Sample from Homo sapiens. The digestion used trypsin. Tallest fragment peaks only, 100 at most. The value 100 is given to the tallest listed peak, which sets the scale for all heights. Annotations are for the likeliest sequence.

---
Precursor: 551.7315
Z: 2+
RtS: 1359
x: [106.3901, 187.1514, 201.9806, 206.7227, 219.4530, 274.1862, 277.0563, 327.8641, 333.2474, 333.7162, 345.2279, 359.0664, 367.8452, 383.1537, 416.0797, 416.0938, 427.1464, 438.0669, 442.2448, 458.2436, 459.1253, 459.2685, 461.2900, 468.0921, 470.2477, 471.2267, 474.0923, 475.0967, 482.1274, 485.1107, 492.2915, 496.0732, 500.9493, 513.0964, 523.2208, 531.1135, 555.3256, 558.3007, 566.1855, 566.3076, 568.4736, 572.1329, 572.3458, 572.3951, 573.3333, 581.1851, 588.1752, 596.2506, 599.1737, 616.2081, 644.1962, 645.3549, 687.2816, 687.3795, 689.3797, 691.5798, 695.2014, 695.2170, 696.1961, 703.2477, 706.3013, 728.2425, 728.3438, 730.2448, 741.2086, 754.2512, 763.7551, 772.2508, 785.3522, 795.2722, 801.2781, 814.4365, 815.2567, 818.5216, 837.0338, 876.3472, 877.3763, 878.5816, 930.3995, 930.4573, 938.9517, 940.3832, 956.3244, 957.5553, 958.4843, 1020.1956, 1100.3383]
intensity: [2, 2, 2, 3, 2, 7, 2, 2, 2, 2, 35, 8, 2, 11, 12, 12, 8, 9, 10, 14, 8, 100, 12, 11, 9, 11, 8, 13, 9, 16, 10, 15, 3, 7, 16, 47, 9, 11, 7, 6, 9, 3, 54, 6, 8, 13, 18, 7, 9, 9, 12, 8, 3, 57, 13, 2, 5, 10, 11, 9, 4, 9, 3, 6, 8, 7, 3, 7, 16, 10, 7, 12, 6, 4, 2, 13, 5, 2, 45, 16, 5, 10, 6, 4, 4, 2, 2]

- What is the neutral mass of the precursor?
  Subtract 1.00728 from the m/z and multiply the result by 2: 1101.448 Da.

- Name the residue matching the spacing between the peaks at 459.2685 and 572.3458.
  Spacing 113.0773 -> leucine or isoleucine (L/I), residue mass 113.0841.

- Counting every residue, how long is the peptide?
  9 residues.

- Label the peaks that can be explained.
  274.1862: y2 +VR
345.2279: y3 +A
459.2685: y4 +N
572.3458: y5 +L
687.3795: y6 +D
930.3995: y7 +Y[Phospho]
523.2208: y8 2+ +D
416.0797: b3 +GDY[Phospho]
531.1135: b4 +D
644.1962: b5 +L
442.2448: y4-NH3
555.3256: y5-NH3
513.0964: b4-H2O
741.2086: b6-NH3
359.0664: internal DY[Phospho]
474.0923: internal DY[Phospho]D

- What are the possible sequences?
  GDY[Phospho]DLNAVR
Certainty: high, 99%
Competing matches: -

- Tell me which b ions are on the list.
  b3, b4 and b5.

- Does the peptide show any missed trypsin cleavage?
  Missed sites: 0.

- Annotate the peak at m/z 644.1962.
  The ion at m/z 644.1962 is b5, corresponding to the first 5 residues (GDYDL), charge 1+.

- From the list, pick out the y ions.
  y2, y3, y4, y5, y6, y7 and y8.